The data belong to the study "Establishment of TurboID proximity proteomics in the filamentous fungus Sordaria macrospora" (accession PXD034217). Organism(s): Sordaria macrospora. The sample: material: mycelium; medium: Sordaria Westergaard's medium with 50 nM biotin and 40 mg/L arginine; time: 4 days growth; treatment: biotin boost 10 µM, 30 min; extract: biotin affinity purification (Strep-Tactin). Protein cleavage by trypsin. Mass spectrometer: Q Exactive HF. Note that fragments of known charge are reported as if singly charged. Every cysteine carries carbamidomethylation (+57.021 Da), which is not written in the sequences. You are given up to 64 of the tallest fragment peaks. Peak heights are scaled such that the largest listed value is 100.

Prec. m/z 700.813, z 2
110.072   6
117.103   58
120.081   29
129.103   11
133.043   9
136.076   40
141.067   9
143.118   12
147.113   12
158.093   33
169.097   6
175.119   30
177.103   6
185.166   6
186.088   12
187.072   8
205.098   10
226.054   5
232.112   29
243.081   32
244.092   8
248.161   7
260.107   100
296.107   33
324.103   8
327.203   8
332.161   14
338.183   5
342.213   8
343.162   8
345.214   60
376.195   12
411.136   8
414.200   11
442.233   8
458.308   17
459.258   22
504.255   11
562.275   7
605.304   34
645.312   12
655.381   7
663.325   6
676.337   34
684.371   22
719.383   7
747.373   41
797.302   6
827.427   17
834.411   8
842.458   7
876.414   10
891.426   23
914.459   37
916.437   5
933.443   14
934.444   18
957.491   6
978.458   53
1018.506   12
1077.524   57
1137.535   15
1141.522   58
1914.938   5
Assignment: VCYSGDM[+15.9949]LNPTK [secure]
Elemental formula: C58H93N15O21S2
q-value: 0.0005
Source protein: Pyruvate carboxylase (SMACR_05967, A0A8S8ZUM7)
Protein's organism: Sordaria macrospora
Neutral mass: 1399.611 Da
Termini: one end was not made by the enzyme
Matched peaks: 260.107: b2, 345.214: y3, 1141.522: y10, 1077.524: y10-CH4SO, 978.458: y9, 136.076: immonium Y, 914.459: y9-CH4SO, 232.112: a2, 891.426: y8, 459.258: y4, 827.427: y8-CH4SO, 147.113: y1, 129.103: y1-H2O, 133.043: immonium C(cam), 834.411: y7, 327.203: y3-H2O, 411.136: int CYS, 442.233: y4-NH3, 655.381: y6-CH4SO, 248.161: y2, 719.383: y6